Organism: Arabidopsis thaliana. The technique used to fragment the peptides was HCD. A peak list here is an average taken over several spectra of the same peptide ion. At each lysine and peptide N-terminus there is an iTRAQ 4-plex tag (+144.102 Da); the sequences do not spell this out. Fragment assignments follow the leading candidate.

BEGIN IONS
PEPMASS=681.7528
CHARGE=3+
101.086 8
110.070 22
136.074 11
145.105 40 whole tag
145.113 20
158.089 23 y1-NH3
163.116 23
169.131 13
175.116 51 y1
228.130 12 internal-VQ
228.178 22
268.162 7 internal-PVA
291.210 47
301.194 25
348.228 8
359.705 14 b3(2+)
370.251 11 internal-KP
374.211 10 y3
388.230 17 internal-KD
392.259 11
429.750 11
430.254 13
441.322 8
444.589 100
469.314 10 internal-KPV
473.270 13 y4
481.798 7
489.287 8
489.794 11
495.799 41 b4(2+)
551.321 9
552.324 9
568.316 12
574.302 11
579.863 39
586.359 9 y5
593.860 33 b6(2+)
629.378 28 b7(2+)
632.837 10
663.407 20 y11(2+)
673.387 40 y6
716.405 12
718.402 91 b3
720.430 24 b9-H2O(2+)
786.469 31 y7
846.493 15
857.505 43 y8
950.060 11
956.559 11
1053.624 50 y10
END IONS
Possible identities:
#1 WKDKPVALSIVQAR (confidence 0.99)
Modified residues: only the fixed ones
Calculated monoisotopic mass: 2042.2366 Da
Matched intensity: 55%
Residues the ladder does not order: W1-D3, P5-V6, Q12-A13